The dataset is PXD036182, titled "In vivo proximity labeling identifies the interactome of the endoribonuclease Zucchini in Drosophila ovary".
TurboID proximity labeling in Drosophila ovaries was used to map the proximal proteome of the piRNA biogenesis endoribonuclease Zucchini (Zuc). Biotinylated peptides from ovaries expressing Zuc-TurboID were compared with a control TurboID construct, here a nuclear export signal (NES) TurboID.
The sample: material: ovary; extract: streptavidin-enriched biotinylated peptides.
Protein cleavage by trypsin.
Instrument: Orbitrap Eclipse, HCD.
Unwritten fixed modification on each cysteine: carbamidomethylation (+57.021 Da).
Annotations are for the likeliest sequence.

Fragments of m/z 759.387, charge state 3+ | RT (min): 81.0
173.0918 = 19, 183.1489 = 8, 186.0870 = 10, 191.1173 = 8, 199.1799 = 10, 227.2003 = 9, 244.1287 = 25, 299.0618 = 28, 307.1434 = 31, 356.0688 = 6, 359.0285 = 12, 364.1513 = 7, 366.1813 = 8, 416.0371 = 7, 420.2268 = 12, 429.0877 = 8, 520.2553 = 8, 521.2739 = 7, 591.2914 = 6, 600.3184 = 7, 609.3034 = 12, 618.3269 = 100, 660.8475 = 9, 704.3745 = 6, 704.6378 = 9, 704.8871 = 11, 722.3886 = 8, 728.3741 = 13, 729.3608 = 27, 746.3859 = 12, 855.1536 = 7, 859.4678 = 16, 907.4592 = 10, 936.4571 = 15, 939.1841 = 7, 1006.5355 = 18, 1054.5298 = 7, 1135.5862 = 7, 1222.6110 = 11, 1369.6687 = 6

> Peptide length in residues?
It has 20 residues.

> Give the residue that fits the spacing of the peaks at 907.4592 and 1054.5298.
The residue matching the gap of 147.0706 is phenylalanine (F), residue mass 147.0684.

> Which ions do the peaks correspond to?
y(2) 307.14
y(3) 420.23
y(4) 521.27
y(5) 618.33
y(6) 746.39
y(7) 859.47
y(8) 1006.54
y(9) 1135.59
y(10) 1222.61
y(11) 1369.67
b(2) 173.09
b(3) 244.13
b(6) 609.30
b(7) 722.39
b(9) 907.46
b(10) 1054.53
y(5)-H2O 600.32
y(6)-H2O 728.37
y(6)-NH3 729.36
b(5)-H2O 520.26
b(6)-H2O 591.29
b(7)-H2O 704.37
GQ internal 186.09
FSE internal 364.15
AFF internal 366.18

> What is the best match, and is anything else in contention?
TAAFFALGQFSEFLQPTICK (99%)

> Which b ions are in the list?
b2, b3, b6, b7, b9 and b10.

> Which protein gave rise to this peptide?
FI03275p (CG32164-RA, B5RIL6), residues 455 to 474 (not unique: other genes encoding it, 2).